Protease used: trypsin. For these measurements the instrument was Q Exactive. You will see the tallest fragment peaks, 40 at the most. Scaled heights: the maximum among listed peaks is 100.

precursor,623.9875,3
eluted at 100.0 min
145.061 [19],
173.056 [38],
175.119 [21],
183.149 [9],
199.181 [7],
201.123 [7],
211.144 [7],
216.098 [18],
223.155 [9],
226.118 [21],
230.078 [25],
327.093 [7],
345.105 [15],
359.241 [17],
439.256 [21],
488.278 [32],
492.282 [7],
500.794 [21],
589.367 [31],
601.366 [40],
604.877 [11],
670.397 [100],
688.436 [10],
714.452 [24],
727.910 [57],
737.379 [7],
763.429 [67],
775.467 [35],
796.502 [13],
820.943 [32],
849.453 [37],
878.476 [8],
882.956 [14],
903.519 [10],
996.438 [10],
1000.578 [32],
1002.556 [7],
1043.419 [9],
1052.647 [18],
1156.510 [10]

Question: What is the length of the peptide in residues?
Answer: It has 18 residues.

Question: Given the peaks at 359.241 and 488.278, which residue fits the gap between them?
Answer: The spacing comes out at 129.037. That corresponds to glutamate (E), residue mass 129.043.

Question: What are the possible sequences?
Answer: DGGDADMRPGALLLEALR
Chance of being right: 99%

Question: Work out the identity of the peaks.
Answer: {"y12^2": 670.40, "y14^2": 763.43, "y13^2": 727.91, "y5": 601.37, "b2": 173.06, "y16^2": 849.45, "y4": 488.28, "y15^2": 820.94, "b3": 230.08, "y6": 714.45, "int(PGA)": 226.12, "y1": 175.12, "a2": 145.06, "y10": 1052.65, "y3": 359.24, "b4": 345.11, "y11^2": 604.88, "b12": 1156.51, "b11": 1043.42, "b4-18": 327.09}